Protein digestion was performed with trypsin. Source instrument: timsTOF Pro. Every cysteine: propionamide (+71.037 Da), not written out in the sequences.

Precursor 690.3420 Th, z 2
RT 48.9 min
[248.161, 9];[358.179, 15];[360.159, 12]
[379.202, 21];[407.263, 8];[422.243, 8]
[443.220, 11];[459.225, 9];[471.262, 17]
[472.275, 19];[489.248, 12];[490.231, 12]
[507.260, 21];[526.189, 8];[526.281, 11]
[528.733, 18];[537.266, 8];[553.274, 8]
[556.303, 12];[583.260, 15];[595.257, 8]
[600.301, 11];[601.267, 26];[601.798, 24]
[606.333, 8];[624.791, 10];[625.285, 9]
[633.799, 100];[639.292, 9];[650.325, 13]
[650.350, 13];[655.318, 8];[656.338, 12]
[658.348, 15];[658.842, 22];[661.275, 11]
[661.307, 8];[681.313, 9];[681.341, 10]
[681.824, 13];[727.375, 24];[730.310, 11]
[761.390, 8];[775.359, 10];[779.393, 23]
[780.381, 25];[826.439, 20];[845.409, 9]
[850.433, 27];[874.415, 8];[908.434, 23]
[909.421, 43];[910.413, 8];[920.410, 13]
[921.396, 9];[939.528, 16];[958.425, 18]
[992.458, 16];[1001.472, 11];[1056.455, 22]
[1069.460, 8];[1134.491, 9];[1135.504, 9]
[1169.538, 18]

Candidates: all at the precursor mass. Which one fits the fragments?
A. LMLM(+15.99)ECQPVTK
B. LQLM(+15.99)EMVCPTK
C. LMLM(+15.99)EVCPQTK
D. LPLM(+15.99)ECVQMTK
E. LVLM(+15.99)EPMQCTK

D: LPLM(+15.99)ECVQMTK. The counts of b and y ions that match are 2 for A, 2 for B, 2 for C, 13 for D and 3 for E.

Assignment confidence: almost certain, 99%
Assigned peaks:
  248.161 y2
  358.179 int(PLM(+15.99))
  379.202 y3
  407.263 b4-CH4SO
  471.262 b4
  489.248 y4-H2O
  490.231 y4-NH3
  507.260 y4
  528.733 y8++
  600.301 b5
  601.798 y10-CH4SO++
  606.333 y5
  624.791 y10-H2O++
  625.285 y10-NH3++
  633.799 y10++
  661.275 int(PLM(+15.99)EC)
  681.341 precursor-H2O++
  681.824 precursor-NH3++
  780.381 y6
  909.421 y7
  992.458 y8-CH4SO
  1001.472 b8
  1056.455 y8
  1169.538 y9